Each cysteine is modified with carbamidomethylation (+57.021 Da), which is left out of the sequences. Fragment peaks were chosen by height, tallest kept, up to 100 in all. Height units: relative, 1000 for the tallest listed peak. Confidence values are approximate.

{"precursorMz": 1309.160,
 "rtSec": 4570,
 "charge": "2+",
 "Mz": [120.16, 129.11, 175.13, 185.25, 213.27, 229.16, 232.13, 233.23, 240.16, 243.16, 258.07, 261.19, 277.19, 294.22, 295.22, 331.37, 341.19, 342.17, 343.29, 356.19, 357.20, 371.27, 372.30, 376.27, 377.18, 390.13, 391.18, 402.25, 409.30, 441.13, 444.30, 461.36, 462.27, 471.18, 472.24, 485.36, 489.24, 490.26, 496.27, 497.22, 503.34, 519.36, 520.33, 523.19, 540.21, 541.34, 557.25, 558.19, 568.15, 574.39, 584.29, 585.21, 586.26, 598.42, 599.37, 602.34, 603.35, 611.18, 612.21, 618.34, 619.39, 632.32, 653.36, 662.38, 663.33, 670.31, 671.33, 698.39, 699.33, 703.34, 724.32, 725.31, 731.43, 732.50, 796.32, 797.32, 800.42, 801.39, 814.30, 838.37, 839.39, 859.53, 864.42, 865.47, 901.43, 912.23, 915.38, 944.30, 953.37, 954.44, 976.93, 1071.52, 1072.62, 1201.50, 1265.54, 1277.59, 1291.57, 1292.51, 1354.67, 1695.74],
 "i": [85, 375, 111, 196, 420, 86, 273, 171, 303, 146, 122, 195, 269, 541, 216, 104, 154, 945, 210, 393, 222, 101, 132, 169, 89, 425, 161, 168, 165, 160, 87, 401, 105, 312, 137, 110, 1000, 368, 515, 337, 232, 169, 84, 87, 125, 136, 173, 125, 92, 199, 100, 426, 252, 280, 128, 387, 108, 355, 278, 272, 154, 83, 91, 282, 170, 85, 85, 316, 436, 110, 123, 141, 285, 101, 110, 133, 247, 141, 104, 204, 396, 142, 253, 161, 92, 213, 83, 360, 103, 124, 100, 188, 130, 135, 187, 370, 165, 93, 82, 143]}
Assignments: 175.13 (y1+) | 232.13 (y2+) | 402.25 (y4+) | 662.38 (y6+) | 864.42 (y8+) | 944.30 (y17++) | 213.27 (b2+) | 342.17 (b3+) | 489.24 (b4+) | 602.34 (b5+) | 731.43 (b6+) | 859.53 (b7+) | 1071.52 (b9+) | 471.18 (b4-H2O+) | 584.29 (b5-H2O+) | 185.25 (a2+) | 574.39 (a5+) | 703.34 (a6+) | 120.16 (Imm-F) | 490.26 (b4+ 13C) | 603.35 (b5+ 13C) | 732.50 (b6+ 13C) | 865.47 (y8+ 13C) | 1072.62 (b9+ 13C)
Likeliest peptide: IVEFIEKPDQPQTLDSDLM[Oxidation]AVGR
Chance of being right: 65%
Close rivals: IVEFIEKPDQPQTLDSDIM[Oxidation]AVGR [30%]
Leucine and isoleucine cannot be told apart here.
Neutral mass: 2616.305 Da

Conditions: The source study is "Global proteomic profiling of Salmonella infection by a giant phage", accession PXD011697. Digestion enzyme: trypsin. The experiment used Orbitrap Fusion Lumos as its mass spectrometer. Fragments were measured at unit resolution, so match them within 0.5 m/z.